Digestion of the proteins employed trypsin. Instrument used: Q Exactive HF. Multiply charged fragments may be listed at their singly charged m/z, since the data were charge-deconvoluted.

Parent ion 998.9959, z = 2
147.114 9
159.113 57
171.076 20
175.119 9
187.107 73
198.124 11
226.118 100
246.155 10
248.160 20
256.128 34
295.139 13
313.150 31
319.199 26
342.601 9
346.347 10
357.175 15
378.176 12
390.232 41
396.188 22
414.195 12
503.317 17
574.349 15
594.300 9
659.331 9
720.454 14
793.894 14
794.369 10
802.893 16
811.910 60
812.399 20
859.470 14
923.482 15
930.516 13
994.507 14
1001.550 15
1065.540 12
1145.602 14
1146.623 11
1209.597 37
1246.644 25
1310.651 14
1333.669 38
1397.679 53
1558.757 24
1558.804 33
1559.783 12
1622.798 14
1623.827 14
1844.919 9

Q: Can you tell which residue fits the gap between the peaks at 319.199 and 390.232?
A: The two peaks differ by 71.033; this matches alanine (A), residue mass 71.037.

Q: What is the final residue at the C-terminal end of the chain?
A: Lysine (K)

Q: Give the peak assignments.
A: y1 (147.114); y2 (248.160); y3 (319.199); y4 (390.232); y5 (503.317); y6 (574.349); y9 (923.482); y10 (994.507); y11 (1065.540); y13 (1209.597); y14 (1310.651); y15 (1397.679); y17 (1622.798); y17++ (811.910); b2 (187.107); y10-CH4SO (930.516); y17-CH4SO (1558.804); y17-H2O++ (802.893); b3-H2O (256.128); b4-H2O (357.175); a2 (159.113); internal-PQ-CO (198.124); internal-PQ (226.118); internal-PQS-H2O (295.139); internal-PQS (313.150); internal-STPQ (414.195)

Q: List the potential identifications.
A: SVSTPQSTGSAATM(ox)TALAATK
Certainty: 99%

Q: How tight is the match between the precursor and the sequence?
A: By calculation the m/z is 998.9964, which means an error of -0.5 ppm.

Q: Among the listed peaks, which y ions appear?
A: y1, y2, y3, y4, y5, y6, y9, y10, y11, y13, y14, y15 and y17.

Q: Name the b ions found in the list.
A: b2.

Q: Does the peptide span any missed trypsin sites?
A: Missed cleavages: none.